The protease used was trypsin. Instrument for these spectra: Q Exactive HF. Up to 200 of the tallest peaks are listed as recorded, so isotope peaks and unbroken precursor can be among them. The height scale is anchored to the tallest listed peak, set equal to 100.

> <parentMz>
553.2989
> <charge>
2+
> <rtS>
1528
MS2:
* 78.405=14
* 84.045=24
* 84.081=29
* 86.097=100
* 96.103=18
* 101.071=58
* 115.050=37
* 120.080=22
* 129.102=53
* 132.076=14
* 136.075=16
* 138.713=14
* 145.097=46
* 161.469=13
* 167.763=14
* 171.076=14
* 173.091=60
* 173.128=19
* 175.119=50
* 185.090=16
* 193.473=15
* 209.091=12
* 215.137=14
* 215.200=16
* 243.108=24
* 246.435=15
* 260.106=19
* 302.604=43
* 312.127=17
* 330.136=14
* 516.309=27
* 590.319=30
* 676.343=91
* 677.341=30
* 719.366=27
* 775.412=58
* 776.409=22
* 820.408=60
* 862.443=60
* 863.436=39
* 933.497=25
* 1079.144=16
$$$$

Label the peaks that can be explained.
y1 +R (175.119), y5 (590.319), y6 +E (719.366), y7 +T (820.408), y8 +L (933.497), b2 +TA (173.091), a2 (145.097), E-H2O immonium (84.045), L/I immonium (86.097), Q immonium (101.071)

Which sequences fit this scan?
TALTESIQSR (near certain)
Probably mixed in: GGQSVC[Carbamidomethyl]VLER, 2+, precursor 552.78. Ions: b2 (115.050), b3 (243.108), y4 (516.309), y5 (676.343), y6 (775.412), y7 (862.443)